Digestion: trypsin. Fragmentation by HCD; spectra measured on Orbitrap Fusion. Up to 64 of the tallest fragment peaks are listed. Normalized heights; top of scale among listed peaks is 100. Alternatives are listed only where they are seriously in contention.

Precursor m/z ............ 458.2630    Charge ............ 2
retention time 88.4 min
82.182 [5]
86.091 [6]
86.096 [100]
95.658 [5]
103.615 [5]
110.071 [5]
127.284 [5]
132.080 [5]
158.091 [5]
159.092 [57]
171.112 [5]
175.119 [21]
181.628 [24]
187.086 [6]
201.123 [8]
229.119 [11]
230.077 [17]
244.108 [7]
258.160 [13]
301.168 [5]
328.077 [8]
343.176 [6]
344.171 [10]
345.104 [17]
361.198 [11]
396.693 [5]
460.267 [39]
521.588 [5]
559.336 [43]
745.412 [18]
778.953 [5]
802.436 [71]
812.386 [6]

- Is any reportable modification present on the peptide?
  Modifications to report: none.

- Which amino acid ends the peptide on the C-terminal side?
  R (arginine).

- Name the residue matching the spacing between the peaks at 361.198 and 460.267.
  The gap amounts to 99.069; the matching residue is valine (V) at residue mass 99.068.

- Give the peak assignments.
  86.10: Imm-L/I, 158.09: y1-NH3, 159.09: Imm-W, 171.11: b2, 175.12: y1, 244.11: internal GW, 343.18: internal GWV, 344.17: y2-NH3, 361.20: y2, 460.27: y3, 559.34: y4, 745.41: y5, 802.44: y6

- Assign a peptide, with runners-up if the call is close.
  IGWVVWR (99%)

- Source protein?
  Glutamate decarboxylase 2 (GAD2, Q42472), residues 284 to 290 (not unique: other genes encoding it, 10).

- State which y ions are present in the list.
  y1, y2, y3, y4, y5 and y6.

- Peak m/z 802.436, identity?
  The peak at m/z 802.436 belongs to y6, i.e. the last 6 residues (GWVVWR), charge 1+.

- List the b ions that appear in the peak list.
  b2.